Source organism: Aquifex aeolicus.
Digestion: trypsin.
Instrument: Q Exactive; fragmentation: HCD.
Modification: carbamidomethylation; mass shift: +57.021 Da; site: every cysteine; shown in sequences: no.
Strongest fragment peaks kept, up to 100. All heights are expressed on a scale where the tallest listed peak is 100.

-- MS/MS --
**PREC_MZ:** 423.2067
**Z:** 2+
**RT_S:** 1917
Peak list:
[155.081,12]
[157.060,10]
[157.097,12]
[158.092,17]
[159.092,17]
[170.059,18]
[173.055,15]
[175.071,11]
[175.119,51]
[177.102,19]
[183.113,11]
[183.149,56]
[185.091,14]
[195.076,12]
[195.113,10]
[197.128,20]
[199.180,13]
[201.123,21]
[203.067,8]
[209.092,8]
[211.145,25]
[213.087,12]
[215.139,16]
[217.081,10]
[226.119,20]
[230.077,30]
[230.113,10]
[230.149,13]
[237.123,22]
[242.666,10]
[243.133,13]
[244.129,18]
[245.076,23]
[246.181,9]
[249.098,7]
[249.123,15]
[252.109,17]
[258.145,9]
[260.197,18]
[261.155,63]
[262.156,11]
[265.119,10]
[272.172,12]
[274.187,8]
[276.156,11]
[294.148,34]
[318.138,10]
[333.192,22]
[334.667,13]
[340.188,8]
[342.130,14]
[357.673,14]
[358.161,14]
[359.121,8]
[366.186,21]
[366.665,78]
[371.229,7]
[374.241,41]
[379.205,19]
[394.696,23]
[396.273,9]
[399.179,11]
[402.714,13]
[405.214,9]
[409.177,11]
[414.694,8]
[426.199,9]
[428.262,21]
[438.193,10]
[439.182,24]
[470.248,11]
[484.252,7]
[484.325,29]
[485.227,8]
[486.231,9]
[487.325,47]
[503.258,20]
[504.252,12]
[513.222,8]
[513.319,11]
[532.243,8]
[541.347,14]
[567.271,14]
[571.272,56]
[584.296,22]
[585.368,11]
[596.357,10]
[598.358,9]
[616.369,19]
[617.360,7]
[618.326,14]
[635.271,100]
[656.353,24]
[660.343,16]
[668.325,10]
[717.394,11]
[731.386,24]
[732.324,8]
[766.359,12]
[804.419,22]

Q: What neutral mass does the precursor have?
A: That works out to 844.399 Da: (m/z − 1.00728) × 2.

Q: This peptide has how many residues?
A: 7 residues long.

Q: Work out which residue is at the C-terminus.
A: That is lysine (K).

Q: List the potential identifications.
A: LPPEDM(ox)K
Confidence in the match: 90%
Runners-up: none found

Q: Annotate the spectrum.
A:
183.149 a2
211.145 b2
230.149 y2-CH4SO
294.148 y2
318.138 y5++
334.667 y6-CH4SO++
366.665 y6++
409.177 y3
414.694 precursor-NH3++
571.272 y5-CH4SO
635.271 y5
668.325 y6-CH4SO
732.324 y6

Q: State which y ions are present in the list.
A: y2, y3, y5 and y6.

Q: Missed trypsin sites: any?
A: No, none.

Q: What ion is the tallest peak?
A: You are looking at y5 at m/z 635.271, which corresponds to the last 5 residues (PEDMK), charge 1+.

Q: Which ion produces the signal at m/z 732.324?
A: The ion y6 gives the peak at m/z 732.324; it corresponds to the last 6 residues (PPEDMK), charge 1+.